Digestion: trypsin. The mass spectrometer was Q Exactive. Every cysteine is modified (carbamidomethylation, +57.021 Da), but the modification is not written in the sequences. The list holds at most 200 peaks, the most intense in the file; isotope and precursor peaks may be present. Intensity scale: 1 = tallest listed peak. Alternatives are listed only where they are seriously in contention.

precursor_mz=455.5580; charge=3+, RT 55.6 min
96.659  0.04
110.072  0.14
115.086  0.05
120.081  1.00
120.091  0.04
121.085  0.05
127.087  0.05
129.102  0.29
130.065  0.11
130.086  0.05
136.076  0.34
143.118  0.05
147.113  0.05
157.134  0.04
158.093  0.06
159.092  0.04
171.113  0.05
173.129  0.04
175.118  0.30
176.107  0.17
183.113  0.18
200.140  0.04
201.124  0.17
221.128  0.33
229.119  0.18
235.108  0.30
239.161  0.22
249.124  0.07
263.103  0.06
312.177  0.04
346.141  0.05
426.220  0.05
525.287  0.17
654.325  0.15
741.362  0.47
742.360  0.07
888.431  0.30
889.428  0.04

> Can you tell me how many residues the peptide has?
Length: 11 residues.

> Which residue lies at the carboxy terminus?
R = arginine.

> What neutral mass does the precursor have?
(m/z − 1.00728) × 3 = 1363.652 Da.

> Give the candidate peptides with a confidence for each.
LDFTFSEVNHR
Reliability: 0.99

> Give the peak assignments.
imm(F) (120.081) | y6 (741.362) | int(FT-CO) (221.128) | int(FS) (235.108) | y1 (175.118) | y7 (888.431) | b2 (229.119) | a2 (201.124) | y4 (525.287) | y5 (654.325) | imm(H) (110.072) | y6 isotope (742.360) | int(FT) (249.124) | int(DF) (263.103) | y1-NH3 (158.093) | y3 (426.220) | imm(F) isotope (121.085) | y7 isotope (889.428) | y2 (312.177)